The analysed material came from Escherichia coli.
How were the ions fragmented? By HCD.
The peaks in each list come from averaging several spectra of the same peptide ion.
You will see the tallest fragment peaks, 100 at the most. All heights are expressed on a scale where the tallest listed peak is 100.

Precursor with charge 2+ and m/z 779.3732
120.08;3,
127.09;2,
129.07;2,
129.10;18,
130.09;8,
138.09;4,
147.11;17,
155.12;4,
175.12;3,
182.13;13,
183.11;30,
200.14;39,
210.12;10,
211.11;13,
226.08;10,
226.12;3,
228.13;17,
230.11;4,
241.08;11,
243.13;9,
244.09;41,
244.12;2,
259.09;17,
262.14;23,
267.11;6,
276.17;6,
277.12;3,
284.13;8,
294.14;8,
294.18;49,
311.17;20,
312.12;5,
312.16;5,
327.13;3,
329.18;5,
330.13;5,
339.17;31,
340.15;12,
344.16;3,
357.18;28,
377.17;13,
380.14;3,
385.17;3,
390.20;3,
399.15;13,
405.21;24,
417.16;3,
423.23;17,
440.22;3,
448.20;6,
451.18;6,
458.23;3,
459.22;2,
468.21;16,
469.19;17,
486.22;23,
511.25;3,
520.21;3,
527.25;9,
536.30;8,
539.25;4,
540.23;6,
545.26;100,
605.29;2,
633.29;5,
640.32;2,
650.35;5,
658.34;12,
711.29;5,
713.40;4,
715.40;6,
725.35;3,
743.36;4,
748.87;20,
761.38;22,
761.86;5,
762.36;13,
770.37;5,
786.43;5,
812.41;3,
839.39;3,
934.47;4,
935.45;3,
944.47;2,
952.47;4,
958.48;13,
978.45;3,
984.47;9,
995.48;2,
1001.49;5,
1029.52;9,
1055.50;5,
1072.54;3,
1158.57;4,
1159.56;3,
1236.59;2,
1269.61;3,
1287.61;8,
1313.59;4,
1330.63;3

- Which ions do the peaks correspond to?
  147.11	y1
262.14	y2
377.17	y3
448.20	y4
545.26	y5
658.34	y6
944.47	y8
1001.49	y9
1072.54	y10
228.13	b2
357.18	b3
486.22	b4
129.10	y1-H2O
130.09	y1-NH3
527.25	y5-H2O
984.47	y9-NH3
1055.50	y10-NH3
1313.59	y12-NH3
210.12	b2-H2O
211.11	b2-NH3
339.17	b3-H2O
340.15	b3-NH3
468.21	b4-H2O
469.19	b4-NH3
539.25	b5-H2O
540.23	b5-NH3
711.29	b7-H2O
995.48	b9-H2O
200.14	a2
329.18	a3
458.23	a4
770.37	precursor-H2O++
129.07	AG internal
241.08	EE-H2O internal
244.09	AGD internal
259.09	EE internal
284.13	PAD internal
312.12	EEA-H2O internal
330.13	EEA internal
344.16	GDK[Carbamyl] internal
399.15	PADD internal

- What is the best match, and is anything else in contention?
  QVEEAGDK[Carbamyl]LPADDK - confident

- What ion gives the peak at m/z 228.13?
  That's b2 at m/z 228.13, in other words the first 2 residues (QV), charge 1+.